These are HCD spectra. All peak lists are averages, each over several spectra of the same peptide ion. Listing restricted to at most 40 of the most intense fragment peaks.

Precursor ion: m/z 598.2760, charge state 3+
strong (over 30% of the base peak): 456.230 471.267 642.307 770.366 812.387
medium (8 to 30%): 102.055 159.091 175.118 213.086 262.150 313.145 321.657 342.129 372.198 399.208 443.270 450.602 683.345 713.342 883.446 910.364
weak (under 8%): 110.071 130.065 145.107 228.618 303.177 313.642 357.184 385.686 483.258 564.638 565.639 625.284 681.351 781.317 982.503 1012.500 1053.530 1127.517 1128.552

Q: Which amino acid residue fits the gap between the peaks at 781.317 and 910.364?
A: With a residue mass of 129.043, glutamate (E) matches the gap of 129.047.

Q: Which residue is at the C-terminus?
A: R, arginine.

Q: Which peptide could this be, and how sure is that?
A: [+144.1021]-SAS[+79.9663]VPDELGAWGHSR, 95%

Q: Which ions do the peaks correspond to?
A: 175.12 y1, 262.15 y2, 399.21 y3, 456.23 y4, 228.62 y4²⁺, 642.31 y5, 321.66 y5²⁺, 713.34 y6, 770.37 y7, 385.69 y7²⁺, 883.45 y8, 1012.50 y9, 1127.52 y10, 303.18 b2, 781.32 b6, 910.36 b7, 625.28 y5-NH3, 313.15 y5-NH3²⁺, 372.20 b3-H3PO4, 471.27 b4-H3PO4, 683.35 b6-H3PO4, 812.39 b7-H3PO4, 1053.53 b10-H3PO4, 213.09 internal-PD, 342.13 internal-PDE, 102.06 imm(E), 110.07 imm(H), 159.09 imm(W), 145.11 intact tag, 313.64 y5-NH3²⁺+i